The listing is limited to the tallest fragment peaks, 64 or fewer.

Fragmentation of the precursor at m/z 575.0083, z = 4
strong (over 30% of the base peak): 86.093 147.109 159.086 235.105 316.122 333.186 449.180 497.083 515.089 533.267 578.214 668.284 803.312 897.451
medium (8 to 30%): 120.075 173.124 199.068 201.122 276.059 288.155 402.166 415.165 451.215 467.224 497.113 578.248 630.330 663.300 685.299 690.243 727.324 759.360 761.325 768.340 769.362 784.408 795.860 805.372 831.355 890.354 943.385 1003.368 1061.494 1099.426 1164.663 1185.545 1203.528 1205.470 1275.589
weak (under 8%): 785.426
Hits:
1) DFWELASLDC[Carbamidomethyl]YNHLAEWK (prob. 0.90)
Modified residues: carbamidomethylation on C10; Chemical formula: C106H145N25O31S; Source protein: DNA-dependent protein kinase catalytic subunit (PRKDC, P78527); Species: Homo sapiens; Neutral mass: 2296.004 Da; Residues whose order the peaks leave open: D1-W3, L5-A6, S7-L8, D9-Y11, N12-L14, A15-E16
Fragment matches:
86.09 immonium L/I
147.11 y1
235.11 a2
333.19 y2
415.17 internal-YNH
449.18 b3
533.27 y4
578.21 b4
668.28 y10²⁺
768.34 y12²⁺
831.36 b7-H2O
897.45 y7
1203.53 y9-NH3

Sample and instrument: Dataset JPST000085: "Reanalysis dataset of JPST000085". Sample: Homo sapiens. Recorded for this sample: strain: 585A1 induced pluripotent stem cell line; material: cells. The sample was digested using trypsin. Spectra from TripleTOF 5600.